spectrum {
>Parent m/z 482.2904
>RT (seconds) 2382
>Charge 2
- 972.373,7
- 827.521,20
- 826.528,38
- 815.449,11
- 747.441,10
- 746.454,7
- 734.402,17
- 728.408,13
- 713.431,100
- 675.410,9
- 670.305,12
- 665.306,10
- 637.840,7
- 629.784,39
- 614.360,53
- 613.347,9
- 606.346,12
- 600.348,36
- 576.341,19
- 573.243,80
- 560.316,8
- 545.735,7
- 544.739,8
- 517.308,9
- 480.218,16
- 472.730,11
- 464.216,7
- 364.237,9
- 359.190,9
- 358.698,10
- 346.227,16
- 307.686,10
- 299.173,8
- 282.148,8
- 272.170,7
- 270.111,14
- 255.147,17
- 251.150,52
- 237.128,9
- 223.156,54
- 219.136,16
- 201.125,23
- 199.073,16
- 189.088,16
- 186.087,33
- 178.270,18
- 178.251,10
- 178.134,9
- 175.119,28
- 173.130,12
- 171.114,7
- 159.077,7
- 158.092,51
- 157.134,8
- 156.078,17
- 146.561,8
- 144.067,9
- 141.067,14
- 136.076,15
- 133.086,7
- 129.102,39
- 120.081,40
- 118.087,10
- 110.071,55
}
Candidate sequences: {"HLITAGVPR": 0.95}
Modified residues: none; Formula: C43H74N14O11; Precursor error: +0.1 ppm; Intensity explained: 37%; Bonds covered: 5 of 8; From protein: Rho GTPase-activating protein 11A (ARHGAP11A, Q6P4F7); Protein positions: 392-400; Protein's organism: Homo sapiens; Order not fixed by the main ion series: T4-V7
What each peak is: 110.071 -> immonium H | 158.092 -> y1-NH3 | 175.119 -> y1 | 223.156 -> a2 | 251.150 -> b2 | 255.147 -> y2-NH3 | 272.170 -> y2 | 346.227 -> b3-H2O | 364.237 -> b3 | 600.348 -> y6 | 713.431 -> y7 | 826.528 -> y8

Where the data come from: Species: Homo sapiens. Conditions of this sample: clinical group: acute myeloid leukemia; extract: HLA-bound peptides (immunoprecipitation). Measurement was carried out with no protease digestion. Ion dissociation was performed by HCD.